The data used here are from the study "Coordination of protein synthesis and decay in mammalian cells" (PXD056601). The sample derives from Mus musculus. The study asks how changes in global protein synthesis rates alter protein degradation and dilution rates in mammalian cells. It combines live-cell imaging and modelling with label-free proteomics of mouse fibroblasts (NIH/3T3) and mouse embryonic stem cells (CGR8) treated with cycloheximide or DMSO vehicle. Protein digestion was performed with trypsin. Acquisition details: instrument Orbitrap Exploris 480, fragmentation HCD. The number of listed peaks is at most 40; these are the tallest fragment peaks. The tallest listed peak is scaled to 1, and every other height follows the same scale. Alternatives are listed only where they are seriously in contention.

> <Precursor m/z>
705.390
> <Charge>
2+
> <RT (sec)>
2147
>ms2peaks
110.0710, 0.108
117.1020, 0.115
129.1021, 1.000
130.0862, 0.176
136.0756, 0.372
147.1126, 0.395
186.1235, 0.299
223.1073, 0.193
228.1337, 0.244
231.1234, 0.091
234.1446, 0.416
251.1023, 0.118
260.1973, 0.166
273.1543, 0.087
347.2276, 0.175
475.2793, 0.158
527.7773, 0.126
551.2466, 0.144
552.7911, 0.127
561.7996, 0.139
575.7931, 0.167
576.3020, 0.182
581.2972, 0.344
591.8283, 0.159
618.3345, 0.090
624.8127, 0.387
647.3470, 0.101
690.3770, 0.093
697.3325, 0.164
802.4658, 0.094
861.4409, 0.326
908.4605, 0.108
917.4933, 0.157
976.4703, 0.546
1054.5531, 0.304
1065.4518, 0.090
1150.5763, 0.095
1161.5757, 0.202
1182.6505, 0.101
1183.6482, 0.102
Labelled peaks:
* 147.11 = y1
* 260.20 = y2
* 802.47 = y7
* 917.49 = y8
* 1054.55 = y9
* 527.78 = y9++
* 1182.65 = y10
* 591.83 = y10++
* 228.13 = b2
* 908.46 = b8
* 1150.58 = b10
* 575.79 = b10++
* 129.10 = y1-H2O
* 130.09 = y1-NH3
* 647.35 = y11-NH3++
* 475.28 = b4-H2O
* 110.07 = imm H
* 1183.65 = y10 iso1
Peptide: VQKHDGKDEIIK
Chance of being right: 99%
Modifications: none; Elemental formula: C61H104N18O20; Matched intensity: 44%; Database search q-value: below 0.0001; Measured neutral mass: 1408.765 Da; Residues the ladder does not order: V1-Q2, G6-D8, E9-I10
Likely co-fragmented peptide: YSGKDGNNTQLSK [z=2] - y2 234.14, b2 251.10, y3 347.23, b5 551.25, y6 690.38, y8 861.44, y9 976.47, b10 1065.45